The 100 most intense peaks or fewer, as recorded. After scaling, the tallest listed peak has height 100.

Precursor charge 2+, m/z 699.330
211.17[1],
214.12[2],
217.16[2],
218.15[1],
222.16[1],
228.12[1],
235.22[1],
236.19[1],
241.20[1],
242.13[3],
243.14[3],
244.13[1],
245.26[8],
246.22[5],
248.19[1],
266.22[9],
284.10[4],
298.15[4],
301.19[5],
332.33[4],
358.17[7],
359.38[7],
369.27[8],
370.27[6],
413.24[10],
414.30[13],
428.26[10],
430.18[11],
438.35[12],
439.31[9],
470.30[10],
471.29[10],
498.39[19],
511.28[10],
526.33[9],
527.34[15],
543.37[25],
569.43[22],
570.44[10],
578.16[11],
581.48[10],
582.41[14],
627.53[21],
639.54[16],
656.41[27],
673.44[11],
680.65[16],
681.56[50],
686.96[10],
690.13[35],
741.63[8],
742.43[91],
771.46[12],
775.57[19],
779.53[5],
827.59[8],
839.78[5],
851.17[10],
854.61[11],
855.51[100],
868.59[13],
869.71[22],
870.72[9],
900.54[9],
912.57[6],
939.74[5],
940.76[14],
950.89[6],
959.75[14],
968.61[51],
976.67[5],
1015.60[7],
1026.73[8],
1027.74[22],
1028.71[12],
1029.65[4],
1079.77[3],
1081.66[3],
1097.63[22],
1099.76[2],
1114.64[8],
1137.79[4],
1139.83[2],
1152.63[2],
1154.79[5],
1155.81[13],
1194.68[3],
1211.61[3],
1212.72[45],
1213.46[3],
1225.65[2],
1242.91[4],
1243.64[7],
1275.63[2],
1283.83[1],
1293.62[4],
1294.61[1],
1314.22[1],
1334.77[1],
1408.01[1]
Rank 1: NADELLDEDVEK(+8), probability 0.99
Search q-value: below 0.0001; Observed mass: 1396.645 Da; Order taken from the database: N1-A2
Identified fragments: 266.22 y2-H2O, 284.10 b3-NH3, 301.19 b3, 413.24 b4-NH3, 428.26 y7++, 430.18 b4, 498.39 y4, 526.33 b5-NH3, 543.37 b5, 627.53 y5, 656.41 b6, 690.13 prec-H2O++, 742.43 y6, 771.46 b7, 855.51 y7, 900.54 b8, 968.61 y8, 1015.60 b9, 1079.77 y9-H2O, 1097.63 y9, 1114.64 b10, 1194.68 y10-H2O, 1212.72 y10, 1225.65 b11-H2O, 1243.64 b11

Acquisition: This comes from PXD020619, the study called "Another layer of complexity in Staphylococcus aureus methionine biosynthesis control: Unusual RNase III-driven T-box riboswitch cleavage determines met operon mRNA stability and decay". Taxonomy: Staphylococcus aureus subsp. aureus str. Newman. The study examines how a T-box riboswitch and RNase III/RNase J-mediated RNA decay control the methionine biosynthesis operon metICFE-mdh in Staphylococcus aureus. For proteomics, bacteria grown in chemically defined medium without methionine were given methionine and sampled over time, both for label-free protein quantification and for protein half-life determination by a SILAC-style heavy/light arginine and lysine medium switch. The proteins had been digested by trypsin. Expect fragment mass errors of up to 0.5 m/z.